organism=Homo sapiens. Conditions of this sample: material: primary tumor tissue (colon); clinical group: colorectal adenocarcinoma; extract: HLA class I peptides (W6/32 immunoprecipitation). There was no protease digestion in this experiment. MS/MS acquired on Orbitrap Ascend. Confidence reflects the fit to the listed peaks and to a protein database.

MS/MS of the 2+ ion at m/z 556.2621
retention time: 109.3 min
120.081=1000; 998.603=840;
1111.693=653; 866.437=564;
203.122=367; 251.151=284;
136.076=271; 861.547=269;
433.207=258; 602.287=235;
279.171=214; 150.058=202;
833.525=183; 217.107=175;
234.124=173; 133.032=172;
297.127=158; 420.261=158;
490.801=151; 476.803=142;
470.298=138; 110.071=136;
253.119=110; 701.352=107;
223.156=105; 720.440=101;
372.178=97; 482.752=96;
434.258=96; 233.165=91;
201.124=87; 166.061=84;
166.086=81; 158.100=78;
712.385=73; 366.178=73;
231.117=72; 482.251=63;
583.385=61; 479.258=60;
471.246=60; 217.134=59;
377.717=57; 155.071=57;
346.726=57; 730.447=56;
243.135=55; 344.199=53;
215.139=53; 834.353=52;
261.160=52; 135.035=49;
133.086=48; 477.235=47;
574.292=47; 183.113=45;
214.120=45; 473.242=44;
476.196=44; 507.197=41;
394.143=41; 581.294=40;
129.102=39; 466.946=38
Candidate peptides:
1) MVIEEVNFM, 0.99
Chemical formula: C49H78N10O15S2; Mass error: +0.6 ppm; Explained intensity: 26%; Backbone bonds with an ion: 7 of 8; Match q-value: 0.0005; Protein's organism: Homo sapiens; Measured neutral mass: 1110.510 Da
Fragment assignments: F immonium 120.081, y1 150.058, a2 203.122, b2 231.117, y2 297.127, b3 344.199, internal-IEE 372.178, y3-NH3 394.143, internal-VIEE 471.246, b4 473.242, a5 574.292, b5 602.287, b6 701.352
Probably co-isolated: IHDIKLLFL [z=2] - b2 251.151, y2 279.171, b3 366.178, b4 479.258, b6 720.440, b7 833.525, y7 861.547, y8 998.603